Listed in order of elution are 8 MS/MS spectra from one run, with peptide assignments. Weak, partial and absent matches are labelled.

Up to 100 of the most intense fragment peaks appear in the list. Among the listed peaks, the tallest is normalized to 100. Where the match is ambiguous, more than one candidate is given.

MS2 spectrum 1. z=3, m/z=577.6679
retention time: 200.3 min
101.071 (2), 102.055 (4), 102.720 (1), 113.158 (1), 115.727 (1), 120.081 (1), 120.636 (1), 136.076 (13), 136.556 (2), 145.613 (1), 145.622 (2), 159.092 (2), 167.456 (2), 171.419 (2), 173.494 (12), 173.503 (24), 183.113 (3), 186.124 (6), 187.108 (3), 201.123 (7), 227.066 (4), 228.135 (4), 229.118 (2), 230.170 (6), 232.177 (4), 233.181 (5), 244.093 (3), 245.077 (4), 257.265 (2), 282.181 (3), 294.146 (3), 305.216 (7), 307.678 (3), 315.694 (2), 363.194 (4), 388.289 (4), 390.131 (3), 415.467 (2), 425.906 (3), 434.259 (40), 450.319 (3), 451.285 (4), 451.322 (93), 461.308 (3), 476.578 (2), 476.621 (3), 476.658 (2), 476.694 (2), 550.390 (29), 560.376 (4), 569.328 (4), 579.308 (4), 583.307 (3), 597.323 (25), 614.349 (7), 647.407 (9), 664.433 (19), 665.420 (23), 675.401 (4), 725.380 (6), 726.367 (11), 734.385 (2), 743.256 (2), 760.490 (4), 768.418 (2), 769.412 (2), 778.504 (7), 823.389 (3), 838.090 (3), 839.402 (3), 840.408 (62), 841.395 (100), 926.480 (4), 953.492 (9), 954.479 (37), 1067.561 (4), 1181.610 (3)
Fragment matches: [(451.322, "y1"), (550.390, "y2"), (665.420, "y3"), (778.504, "y4"), (434.259, "b1"), (597.323, "b2"), (725.380, "b3"), (840.408, "b4"), (953.492, "b5"), (1181.610, "b7"), (647.407, "y3-H2O"), (760.490, "y4-H2O"), (579.308, "b2-H2O"), (823.389, "b4-NH3"), (569.328, "a2"), (201.123, "int. DL-CO"), (229.118, "int. DL"), (244.093, "int. QD"), (101.071, "Q immonium"), (102.055, "E immonium"), (136.076, "Y immonium"), (305.216, "tag ion")]
Match: [TMTpro]-EYQDLLN[Deamidated]VK[TMTpro]
Match probability: 50%
Lower-ranked matches: [TMTpro]-EYQ[Deamidated]DLLNVK[TMTpro] (prob. 30%); other (prob. 20%)
These differ only in where the modification sits.

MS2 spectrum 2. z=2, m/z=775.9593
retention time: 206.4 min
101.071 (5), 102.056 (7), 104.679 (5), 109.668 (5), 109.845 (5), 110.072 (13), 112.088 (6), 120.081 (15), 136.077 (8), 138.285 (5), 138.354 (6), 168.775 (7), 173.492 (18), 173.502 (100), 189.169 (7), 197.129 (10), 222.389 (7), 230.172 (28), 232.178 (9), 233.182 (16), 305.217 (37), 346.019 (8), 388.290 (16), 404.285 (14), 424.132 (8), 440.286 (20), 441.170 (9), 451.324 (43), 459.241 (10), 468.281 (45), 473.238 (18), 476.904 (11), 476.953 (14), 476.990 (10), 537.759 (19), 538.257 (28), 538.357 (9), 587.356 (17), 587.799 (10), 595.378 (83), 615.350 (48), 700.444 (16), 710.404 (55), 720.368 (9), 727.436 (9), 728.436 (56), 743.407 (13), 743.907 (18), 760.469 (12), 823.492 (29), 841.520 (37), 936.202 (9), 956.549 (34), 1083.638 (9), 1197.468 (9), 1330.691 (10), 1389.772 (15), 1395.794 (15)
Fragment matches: [(451.324, "y1"), (538.357, "y2"), (595.378, "y3"), (710.404, "y4"), (823.492, "y5"), (1083.638, "y7"), (468.281, "b1"), (615.350, "b2"), (728.436, "b3"), (841.520, "b4"), (956.549, "b5"), (440.286, "a1"), (587.356, "a2"), (700.444, "a3"), (120.081, "F immonium"), (136.077, "Y immonium"), (305.217, "tag ion")]
Match: [TMTpro]-YFILN[Deamidated]GSK[TMTpro]
Match probability: 99%
Modifications: a TMTpro tag on the N-terminus, deamidation on N5 and a TMTpro tag on K8; Precursor error: +2.5 ppm; Matched intensity: 50%; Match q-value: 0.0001; Source protein: Complex I assembly factor ACAD9, mitochondrial (Acad9, Q8JZN5)

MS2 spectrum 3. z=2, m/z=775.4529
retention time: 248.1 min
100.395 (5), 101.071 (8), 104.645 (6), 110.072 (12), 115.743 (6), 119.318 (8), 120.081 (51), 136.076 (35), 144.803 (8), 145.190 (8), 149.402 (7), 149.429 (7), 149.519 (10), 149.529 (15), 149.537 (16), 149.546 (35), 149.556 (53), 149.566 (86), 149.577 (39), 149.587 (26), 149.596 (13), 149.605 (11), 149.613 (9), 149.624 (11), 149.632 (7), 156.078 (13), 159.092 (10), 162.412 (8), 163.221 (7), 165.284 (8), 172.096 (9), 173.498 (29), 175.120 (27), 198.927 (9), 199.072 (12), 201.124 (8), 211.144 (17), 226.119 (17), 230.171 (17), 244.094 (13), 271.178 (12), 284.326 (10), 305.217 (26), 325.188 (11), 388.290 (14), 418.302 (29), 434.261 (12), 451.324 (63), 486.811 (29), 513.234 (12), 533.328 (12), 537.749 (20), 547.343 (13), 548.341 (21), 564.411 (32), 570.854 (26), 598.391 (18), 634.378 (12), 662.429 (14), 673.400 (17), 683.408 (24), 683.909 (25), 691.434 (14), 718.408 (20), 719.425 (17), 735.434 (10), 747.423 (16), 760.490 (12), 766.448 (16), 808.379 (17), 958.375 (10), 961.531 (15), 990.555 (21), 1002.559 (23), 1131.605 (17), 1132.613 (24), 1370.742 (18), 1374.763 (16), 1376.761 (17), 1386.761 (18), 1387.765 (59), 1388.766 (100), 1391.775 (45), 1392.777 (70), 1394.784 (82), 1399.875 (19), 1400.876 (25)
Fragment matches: [(175.120, "y1"), (673.400, "y6"), (1002.559, "y9"), (1131.605, "y10"), (418.302, "b1"), (547.343, "b2"), (634.378, "b3"), (990.555, "b6"), (1374.763, "b10"), (271.178, "y2-NH3"), (766.448, "precursor-NH3^2+"), (305.217, "tag ion"), (548.341, "b2 isotope"), (1132.613, "y10 isotope")]
Match: [TMTpro]-LESIENLTGLR isolated at M+1
Match probability: 70%
Lower-ranked matches: other (prob. 30%)

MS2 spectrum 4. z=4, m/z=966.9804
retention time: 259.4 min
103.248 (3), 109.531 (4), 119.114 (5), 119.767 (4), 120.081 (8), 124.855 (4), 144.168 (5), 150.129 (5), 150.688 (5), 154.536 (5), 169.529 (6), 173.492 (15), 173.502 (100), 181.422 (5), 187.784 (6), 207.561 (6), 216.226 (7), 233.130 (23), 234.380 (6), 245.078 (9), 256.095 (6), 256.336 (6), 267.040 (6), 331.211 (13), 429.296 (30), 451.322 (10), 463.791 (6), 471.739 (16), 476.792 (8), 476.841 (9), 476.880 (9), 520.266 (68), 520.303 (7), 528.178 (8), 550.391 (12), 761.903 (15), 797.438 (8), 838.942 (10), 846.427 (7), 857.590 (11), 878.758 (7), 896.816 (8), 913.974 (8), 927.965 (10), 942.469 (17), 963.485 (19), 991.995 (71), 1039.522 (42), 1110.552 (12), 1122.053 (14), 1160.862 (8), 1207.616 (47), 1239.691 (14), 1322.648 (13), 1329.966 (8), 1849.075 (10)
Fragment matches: [(331.211, "y3"), (942.469, "y9"), (471.739, "y9^2+"), (1039.522, "y10"), (520.266, "y10^2+"), (1110.552, "y11"), (1207.616, "y12"), (1322.648, "y13"), (1239.691, "b7"), (761.903, "b10^2+"), (927.965, "b13^2+"), (963.485, "b14^2+"), (991.995, "b15^2+"), (1122.053, "b17^2+"), (838.942, "b12-H2O^2+")]
Match: [TMTpro]-LEWLQQHPGEATC[Carbamidomethyl]AGPYLSVDPAPPAAEQDVGR isolated at M+1
Match probability: 90%
Modifications: a TMTpro tag on the N-terminus and carbamidomethylation on C13; Matched intensity: 47%; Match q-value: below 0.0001; Source protein: Deoxyhypusine hydroxylase (Dohh, Q99LN9)

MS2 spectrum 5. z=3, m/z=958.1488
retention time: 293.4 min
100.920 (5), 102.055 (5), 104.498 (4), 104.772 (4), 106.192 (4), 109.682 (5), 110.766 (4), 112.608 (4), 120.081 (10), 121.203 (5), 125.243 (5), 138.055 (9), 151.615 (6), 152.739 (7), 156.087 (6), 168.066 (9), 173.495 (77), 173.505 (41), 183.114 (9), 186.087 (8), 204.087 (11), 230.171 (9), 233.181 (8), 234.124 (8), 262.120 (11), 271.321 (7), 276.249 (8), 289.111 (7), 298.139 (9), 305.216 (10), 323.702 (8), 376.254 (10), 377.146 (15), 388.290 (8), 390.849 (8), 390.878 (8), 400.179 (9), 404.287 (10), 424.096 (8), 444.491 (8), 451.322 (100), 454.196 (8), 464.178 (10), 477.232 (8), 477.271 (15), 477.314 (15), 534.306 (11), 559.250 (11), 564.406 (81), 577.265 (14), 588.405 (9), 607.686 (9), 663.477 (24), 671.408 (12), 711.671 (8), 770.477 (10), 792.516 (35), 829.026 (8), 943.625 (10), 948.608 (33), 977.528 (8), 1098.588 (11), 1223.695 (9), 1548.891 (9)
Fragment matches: [(451.322, "y1"), (564.406, "y2"), (663.477, "y3"), (792.516, "y4"), (948.608, "y6"), (262.120, "b2"), (377.146, "b3"), (464.178, "b4"), (577.265, "b5"), (559.250, "b5-H2O"), (234.124, "a2"), (186.087, "int. NA"), (102.055, "E immonium"), (120.081, "F immonium"), (305.216, "tag ion")]
Match: NFDSLISSNC[Carbamidomethyl]TEELENAGVEVLK[TMTpro]
Match probability: 90%
Modifications: carbamidomethylation on C10 and a TMTpro tag on K23; Precursor error: +3.9 ppm; Matched intensity: 43%; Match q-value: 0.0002; Source protein: Glutathione reductase, mitochondrial (Gsr, P47791)

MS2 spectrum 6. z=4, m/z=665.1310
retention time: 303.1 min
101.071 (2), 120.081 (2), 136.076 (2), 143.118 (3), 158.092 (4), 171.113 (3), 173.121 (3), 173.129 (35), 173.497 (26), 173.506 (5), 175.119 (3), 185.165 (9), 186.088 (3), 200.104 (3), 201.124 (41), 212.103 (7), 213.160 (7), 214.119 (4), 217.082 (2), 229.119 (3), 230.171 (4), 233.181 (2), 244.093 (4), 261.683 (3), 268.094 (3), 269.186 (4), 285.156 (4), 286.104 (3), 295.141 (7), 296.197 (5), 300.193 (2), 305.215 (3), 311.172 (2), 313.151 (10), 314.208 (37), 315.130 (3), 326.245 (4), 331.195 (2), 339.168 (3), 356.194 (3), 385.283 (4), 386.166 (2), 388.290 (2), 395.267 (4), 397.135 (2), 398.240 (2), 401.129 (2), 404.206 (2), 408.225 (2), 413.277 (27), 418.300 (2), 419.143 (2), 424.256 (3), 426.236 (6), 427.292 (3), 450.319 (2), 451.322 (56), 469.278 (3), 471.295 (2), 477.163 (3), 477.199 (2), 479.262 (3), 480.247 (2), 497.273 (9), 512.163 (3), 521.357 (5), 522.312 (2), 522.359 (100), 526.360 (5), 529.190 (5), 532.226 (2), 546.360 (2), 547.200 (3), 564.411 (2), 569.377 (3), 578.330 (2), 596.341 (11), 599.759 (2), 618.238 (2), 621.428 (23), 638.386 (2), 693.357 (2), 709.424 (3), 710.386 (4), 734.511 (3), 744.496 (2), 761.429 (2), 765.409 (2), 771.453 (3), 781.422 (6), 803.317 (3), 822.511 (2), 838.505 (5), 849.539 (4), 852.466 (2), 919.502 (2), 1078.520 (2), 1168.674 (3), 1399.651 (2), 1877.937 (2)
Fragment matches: [(451.322, "y1"), (522.359, "y2"), (261.683, "y2^2+"), (621.428, "y3"), (734.511, "y4"), (849.539, "y5"), (201.124, "b2"), (314.208, "b3"), (413.277, "b4"), (526.360, "b5"), (838.505, "b8"), (296.197, "b3-H2O"), (395.267, "b4-H2O"), (173.129, "a2"), (385.283, "a4"), (143.118, "int. AV-CO"), (158.092, "int. NA-CO"), (171.113, "int. AV"), (185.165, "int. LV-CO"), (186.088, "int. NA"), (200.104, "int. AQ"), (212.103, "int. PN"), (213.160, "int. LV"), (214.119, "int. VN"), (217.082, "int. TD"), (229.119, "int. DL"), (244.093, "int. QD"), (285.156, "int. AVN"), (295.141, "int. PNT-H2O"), (313.151, "int. PNT"), (315.130, "int. AQD"), (326.245, "int. LLV"), (356.194, "int. AVNA"), (386.166, "int. AAQD"), (398.240, "int. LAVN"), (419.143, "int. DSTD"), (424.256, "int. VIPN"), (426.236, "int. IPNT"), (497.273, "int. PNTLA"), (596.341, "int. PNTLAV"), (101.071, "Q immonium"), (305.215, "tag ion")]
Match: SLLVIPNTLAVNAAQDSTDLVAK[TMTpro]
Match probability: 90%
Modifications: a TMTpro tag on K23; Precursor error: -0.9 ppm; Matched intensity: 72%; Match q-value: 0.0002; Source protein: T-complex protein 1 subunit alpha (Tcp1, P11983)

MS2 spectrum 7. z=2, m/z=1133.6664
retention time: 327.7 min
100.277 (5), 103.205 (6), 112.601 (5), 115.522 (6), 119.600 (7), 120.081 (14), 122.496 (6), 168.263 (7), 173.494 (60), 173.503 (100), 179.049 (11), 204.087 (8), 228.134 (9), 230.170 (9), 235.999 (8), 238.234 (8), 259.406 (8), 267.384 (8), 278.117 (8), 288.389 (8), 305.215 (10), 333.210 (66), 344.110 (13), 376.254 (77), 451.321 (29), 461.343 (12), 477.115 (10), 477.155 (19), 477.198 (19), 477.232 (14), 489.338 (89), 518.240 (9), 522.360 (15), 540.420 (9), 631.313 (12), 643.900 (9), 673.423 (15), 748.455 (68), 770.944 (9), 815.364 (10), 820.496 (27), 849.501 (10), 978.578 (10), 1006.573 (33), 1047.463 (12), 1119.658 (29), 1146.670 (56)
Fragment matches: [(451.321, "y1"), (522.360, "y2"), (748.455, "y4"), (849.501, "y5"), (1146.670, "y8"), (376.254, "b1"), (489.338, "b2"), (673.423, "b4"), (820.496, "b5"), (1006.573, "b6"), (1119.658, "b7"), (461.343, "a2"), (978.578, "a6"), (518.240, "int. PSFW"), (120.081, "F immonium"), (305.215, "tag ion")]
Match: [TMTpro]-ALPSFWIPSLTPEAK[TMTpro] isolated at M+1
Match probability: 99%
Modifications: a TMTpro tag on the N-terminus and a TMTpro tag on K15; Matched intensity: 51%; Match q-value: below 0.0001; Source protein: Nitric oxide synthase-interacting protein (Nosip, Q9D6T0)

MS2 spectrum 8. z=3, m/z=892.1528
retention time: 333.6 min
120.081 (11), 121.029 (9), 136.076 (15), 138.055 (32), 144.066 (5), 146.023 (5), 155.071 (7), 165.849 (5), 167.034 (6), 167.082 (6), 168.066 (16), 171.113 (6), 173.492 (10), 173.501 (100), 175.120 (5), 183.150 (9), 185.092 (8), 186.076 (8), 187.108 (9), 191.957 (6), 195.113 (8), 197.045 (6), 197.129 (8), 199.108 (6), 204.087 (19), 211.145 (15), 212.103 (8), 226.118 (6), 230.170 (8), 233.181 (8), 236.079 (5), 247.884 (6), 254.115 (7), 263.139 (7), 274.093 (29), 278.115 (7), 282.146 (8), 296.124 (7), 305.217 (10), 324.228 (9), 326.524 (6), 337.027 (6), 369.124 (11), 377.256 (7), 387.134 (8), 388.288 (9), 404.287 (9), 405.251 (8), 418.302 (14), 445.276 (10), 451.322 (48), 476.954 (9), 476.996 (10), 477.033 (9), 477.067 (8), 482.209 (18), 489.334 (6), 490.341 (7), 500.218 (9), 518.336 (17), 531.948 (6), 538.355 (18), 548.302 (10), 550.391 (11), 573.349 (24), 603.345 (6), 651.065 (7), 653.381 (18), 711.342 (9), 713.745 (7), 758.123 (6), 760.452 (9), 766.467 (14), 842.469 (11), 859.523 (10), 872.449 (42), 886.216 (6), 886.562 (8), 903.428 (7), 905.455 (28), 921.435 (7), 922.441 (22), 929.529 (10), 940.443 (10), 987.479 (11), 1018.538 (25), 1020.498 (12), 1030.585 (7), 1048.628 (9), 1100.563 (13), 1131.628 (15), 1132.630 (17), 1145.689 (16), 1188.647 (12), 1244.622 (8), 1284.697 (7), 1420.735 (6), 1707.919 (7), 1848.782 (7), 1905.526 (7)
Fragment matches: [(451.322, "y1"), (538.355, "y2"), (653.381, "y3"), (766.467, "y4"), (929.529, "y5"), (1030.585, "y6"), (548.302, "b2"), (905.455, "b5"), (1018.538, "b6"), (1131.628, "b7"), (1188.647, "b8"), (1284.697, "y9-NH3"), (136.076, "Y immonium"), (305.217, "tag ion"), (1132.630, "b7 isotope")]
Match: [TMTpro]-ENLEDLLGPSSIATYLDSK[TMTpro] isolated at M+1
Match probability: 99%
Modifications: a TMTpro tag on the N-terminus and a TMTpro tag on K19; Matched intensity: 22%; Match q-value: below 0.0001; Source protein: CDK5 regulatory subunit-associated protein 2 (Cdk5rap2, Q8K389)

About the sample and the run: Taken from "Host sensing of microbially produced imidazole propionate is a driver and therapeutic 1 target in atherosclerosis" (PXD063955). Species: Mus musculus. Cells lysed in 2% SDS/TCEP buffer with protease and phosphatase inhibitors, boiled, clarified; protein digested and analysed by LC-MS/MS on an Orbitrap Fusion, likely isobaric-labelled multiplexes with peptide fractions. Proteins were subjected to digestion with trypsin. Mass spectrometer Orbitrap Fusion, fragmentation HCD.